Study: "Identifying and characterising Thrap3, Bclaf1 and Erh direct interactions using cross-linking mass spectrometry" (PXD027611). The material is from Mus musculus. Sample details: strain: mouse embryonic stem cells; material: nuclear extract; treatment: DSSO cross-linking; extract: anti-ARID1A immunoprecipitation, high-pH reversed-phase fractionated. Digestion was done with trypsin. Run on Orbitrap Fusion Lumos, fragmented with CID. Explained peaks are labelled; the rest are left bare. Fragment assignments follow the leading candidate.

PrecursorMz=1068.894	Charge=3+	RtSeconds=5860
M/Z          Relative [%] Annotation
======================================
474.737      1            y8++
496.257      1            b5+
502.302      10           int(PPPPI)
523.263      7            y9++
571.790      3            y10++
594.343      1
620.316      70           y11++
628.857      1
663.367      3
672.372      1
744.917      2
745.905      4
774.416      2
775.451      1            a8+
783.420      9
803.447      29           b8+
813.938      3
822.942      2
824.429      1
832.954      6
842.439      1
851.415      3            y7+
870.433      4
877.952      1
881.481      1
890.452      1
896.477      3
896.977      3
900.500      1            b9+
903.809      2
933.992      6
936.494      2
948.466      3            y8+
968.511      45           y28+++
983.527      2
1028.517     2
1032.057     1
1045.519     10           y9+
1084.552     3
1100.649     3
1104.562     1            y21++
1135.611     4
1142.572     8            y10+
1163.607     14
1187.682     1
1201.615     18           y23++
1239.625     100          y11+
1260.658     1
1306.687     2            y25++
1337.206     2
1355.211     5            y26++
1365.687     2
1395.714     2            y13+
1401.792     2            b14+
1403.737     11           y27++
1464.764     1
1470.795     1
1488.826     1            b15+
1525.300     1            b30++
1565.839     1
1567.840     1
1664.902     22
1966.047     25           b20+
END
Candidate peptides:
  MGLPPPPIPPPPPLSSSFGVPPPPPGIHYQH | 99%
Molecular formula: C154H226N36O37S
Monoisotopic mass: 3203.6630 Da
Bond coverage: 16 of 30
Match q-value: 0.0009
Source protein: Cleavage and polyadenylation specificity factor subunit 7 (Cpsf7, Q8BTV2)
Location: 235-265
Neutral mass: 3203.660 Da
Cleavage: one end was not made by the enzyme